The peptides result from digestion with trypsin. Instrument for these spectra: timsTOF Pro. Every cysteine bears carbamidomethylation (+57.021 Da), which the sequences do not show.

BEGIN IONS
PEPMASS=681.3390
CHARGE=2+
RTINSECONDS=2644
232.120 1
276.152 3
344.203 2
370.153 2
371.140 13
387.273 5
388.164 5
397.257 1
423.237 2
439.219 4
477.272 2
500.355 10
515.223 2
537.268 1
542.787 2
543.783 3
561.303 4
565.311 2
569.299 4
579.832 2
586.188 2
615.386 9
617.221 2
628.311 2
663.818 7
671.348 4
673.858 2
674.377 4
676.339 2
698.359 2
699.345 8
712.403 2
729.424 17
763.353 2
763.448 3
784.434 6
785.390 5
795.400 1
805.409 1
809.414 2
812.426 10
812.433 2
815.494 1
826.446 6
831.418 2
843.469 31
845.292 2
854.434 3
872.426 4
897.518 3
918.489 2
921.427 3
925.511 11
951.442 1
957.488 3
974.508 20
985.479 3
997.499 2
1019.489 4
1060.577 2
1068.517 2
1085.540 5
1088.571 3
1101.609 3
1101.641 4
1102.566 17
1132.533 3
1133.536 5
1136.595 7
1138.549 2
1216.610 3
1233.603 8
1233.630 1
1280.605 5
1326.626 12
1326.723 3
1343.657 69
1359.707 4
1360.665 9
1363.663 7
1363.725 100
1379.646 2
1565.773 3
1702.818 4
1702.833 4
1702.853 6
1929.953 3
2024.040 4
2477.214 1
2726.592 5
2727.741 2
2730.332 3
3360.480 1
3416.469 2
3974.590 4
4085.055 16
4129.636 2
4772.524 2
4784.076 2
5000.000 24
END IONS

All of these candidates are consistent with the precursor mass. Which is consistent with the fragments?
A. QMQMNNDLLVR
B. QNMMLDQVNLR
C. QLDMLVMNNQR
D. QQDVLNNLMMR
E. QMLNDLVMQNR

A - QMQMNNDLLVR. How many b and y ions match? 9 for A, 1 for B, 2 for C, 2 for D and 2 for E.

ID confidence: 99%
Annotation:
b3-18 370.153
b3-17 371.140
y3 387.273
b3 388.164
y4 500.355
y9-18^2 542.787
y5 615.386
y6-17 712.403
y6 729.424
y7-17 826.446
y7 843.469
b7-17 845.292
y8-17 957.488
y8 974.508
y9-17 1085.540
y9 1102.566
y10 1233.603